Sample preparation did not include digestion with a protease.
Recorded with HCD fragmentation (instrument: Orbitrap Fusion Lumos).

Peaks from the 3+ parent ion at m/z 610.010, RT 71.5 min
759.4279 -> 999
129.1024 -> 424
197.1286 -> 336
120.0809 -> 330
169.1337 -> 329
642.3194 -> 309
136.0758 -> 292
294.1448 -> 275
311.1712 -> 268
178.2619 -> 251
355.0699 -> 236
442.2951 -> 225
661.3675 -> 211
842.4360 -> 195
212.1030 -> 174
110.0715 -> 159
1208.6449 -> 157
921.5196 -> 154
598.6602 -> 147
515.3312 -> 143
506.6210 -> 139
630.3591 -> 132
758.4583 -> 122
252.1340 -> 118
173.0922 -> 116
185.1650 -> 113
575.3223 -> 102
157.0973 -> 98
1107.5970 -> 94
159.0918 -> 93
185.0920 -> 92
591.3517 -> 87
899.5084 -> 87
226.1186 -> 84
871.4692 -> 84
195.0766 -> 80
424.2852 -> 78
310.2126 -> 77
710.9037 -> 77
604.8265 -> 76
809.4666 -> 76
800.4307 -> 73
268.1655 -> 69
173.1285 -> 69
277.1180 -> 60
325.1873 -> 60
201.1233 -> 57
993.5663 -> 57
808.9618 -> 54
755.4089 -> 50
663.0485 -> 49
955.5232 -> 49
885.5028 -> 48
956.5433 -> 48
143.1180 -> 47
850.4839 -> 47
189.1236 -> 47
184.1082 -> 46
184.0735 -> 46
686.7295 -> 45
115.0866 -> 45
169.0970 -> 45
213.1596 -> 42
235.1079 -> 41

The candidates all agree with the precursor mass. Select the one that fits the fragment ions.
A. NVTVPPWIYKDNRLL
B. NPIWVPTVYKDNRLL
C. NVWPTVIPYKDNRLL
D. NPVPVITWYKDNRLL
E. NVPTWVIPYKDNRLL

Answer: D

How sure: 0.99
Interpreted peaks:
y4	515.3312
y5	630.3591
y6	758.4583
y7	921.5196
y8	1107.5970
y9	1208.6449
y9^2	604.8265
y10^2	661.3675
y11^2	710.9037
y12^2	759.4279
y12^3	506.6210
y13^2	808.9618
b2	212.1030
b3	311.1712
b2-NH3	195.0766
b3-NH3	294.1448
a2	184.1082
internal PVI	310.2126
Imm-Y	136.0758
Imm-W	159.0918
y13^2 M+1	809.4666